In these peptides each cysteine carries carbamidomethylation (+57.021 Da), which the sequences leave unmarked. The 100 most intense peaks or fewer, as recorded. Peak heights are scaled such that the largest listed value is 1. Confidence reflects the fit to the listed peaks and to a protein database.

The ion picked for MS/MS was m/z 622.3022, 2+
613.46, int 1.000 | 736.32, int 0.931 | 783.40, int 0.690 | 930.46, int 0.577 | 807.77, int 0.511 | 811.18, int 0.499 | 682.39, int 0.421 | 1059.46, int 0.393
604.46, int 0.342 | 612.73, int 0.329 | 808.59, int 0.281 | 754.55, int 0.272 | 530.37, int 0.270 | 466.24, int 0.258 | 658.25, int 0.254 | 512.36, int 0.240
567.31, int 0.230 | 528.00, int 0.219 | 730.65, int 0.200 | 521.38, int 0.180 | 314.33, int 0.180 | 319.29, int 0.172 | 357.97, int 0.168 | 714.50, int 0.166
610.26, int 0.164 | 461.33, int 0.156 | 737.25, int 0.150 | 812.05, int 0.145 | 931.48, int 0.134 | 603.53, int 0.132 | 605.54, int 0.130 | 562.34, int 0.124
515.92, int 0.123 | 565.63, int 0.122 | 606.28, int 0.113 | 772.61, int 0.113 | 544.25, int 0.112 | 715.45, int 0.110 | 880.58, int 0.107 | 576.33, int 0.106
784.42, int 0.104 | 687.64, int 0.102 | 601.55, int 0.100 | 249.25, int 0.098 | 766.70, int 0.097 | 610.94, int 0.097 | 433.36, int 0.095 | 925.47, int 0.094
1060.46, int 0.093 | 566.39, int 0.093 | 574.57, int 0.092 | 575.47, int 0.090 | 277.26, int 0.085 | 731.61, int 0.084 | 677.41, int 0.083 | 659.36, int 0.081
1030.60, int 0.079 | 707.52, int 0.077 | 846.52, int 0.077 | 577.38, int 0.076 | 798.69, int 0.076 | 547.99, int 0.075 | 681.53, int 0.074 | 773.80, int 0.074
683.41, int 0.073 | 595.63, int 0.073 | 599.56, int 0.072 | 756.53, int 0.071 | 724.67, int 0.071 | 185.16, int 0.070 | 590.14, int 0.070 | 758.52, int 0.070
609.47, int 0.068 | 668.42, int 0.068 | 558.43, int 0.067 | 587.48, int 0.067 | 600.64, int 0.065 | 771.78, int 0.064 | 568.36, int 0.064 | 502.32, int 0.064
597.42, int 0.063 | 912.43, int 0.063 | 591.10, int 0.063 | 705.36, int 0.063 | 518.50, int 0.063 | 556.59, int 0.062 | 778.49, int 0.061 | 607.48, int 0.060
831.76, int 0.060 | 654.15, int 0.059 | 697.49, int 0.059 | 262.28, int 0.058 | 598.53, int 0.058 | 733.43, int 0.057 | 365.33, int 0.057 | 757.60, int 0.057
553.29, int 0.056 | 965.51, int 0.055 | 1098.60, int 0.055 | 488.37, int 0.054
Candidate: LAEFTDTFGSR
Match confidence: very high
Mods: none
Formula: C55H82N14O19
Calculated mass: 1242.5881 Da
Mass error: +1.4 ppm
Matched intensity: 37%
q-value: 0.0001
Neutral mass: 1242.590 Da
Fragment matches: p-H2O++ 613.46; y7 783.40; y8 930.46; y6 682.39; y9 1059.46; y9++ 530.37; y4 466.24; y5 567.31; b3 314.33; y3 319.29; b4 461.33; y8 M+1 931.48; b5 562.34; b5-H2O 544.25; y7 M+1 784.42; a4 433.36; b8 925.47; y9 M+1 1060.46; b6 677.41; y6 M+1 683.41; b2 185.16; y5 M+1 568.36; y8-H2O 912.43; b7 778.49; y2 262.28

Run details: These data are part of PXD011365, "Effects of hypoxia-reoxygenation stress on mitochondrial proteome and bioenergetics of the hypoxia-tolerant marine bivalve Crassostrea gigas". The sample derives from Magallana gigas. Sample details: material: gill mitochondria; extract: phosphoprotein-enriched mitochondrial proteins. The proteins underwent trypsin digestion. The fragment scans are low resolution (about ±0.5 m/z).